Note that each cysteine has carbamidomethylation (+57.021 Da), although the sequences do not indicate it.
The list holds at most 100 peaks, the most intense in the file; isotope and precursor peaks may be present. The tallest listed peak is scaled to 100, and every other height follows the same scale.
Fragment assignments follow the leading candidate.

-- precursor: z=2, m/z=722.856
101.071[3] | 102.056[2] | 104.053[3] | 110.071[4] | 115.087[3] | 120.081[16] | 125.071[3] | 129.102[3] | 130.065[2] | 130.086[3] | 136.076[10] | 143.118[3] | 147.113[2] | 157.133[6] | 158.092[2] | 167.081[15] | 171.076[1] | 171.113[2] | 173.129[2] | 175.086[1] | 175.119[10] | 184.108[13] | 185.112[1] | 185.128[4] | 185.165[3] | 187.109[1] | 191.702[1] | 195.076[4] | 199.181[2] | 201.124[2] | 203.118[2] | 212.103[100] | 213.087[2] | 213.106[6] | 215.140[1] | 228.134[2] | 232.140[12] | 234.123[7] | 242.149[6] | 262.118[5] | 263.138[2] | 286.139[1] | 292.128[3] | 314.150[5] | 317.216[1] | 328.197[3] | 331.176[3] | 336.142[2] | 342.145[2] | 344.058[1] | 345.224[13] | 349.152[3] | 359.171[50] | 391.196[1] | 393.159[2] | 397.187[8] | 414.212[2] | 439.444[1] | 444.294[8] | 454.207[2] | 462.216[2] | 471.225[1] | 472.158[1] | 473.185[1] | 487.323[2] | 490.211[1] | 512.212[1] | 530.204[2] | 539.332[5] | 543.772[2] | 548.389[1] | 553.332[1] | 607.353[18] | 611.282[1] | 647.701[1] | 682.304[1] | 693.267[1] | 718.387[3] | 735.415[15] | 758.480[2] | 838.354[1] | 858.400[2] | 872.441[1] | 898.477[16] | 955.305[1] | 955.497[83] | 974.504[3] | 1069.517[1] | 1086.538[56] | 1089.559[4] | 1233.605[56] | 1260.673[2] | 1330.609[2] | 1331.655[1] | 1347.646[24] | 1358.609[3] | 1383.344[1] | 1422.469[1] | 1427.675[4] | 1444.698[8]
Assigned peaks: 175.119 y1 +R, 232.140 y2 +G, 345.224 y3 +L, 444.294 y4 +V, 607.353 y5 +Y, 735.415 y6 +Q, 898.477 y7 +Y, 955.497 y8 +G, 1086.538 y9 +M, 543.772 y9(2+), 1233.605 y10 +F, 1347.646 y11 +N, 212.103 b2 +PN, 359.171 b3 +F, 490.211 b4 +M, 838.354 b7 +GYQ, 158.092 y1-NH3, 328.197 y3-NH3, 718.387 y6-NH3, 1069.517 y9-NH3, 195.076 b2-NH3, 342.145 b3-NH3, 473.185 b4-NH3, 530.204 b5-NH3, 693.267 b6-NH3, 184.108 a2, 331.176 a3, 462.216 a4, 1444.698 prec, 143.118 internal-LG-CO, 171.113 internal-LG, 234.123 internal-NF-CO, 262.118 internal-NF, 263.138 internal-YV, 292.128 internal-YQ, 349.152 internal-GYQ, 391.196 internal-QYV, 393.159 internal-NFM, 512.212 internal-GYQY, 101.071 immonium Q, 104.053 immonium M, 120.081 immonium F, 136.076 immonium Y, 185.112 a2 isotope, 213.106 b2 isotope
Candidate: PNFMGYQYVLGR
Chance of being right: 0.99
Modified residues: none; Molecular formula: C67H97N17O17S; Intensity explained: 80%; Backbone bonds with an ion: 11 of 11; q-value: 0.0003; Species: Danio rerio; Measured neutral mass: 1443.697 Da

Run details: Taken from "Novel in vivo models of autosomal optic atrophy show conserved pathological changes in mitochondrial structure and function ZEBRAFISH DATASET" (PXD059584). Organism of origin: Danio rerio. Experimental condition: material: larval heads. For digestion, trypsin was used. Analysis was carried out on Q Exactive. These are deconvoluted peaks, so an ion of higher charge, the precursor included, can appear at its 1+ m/z.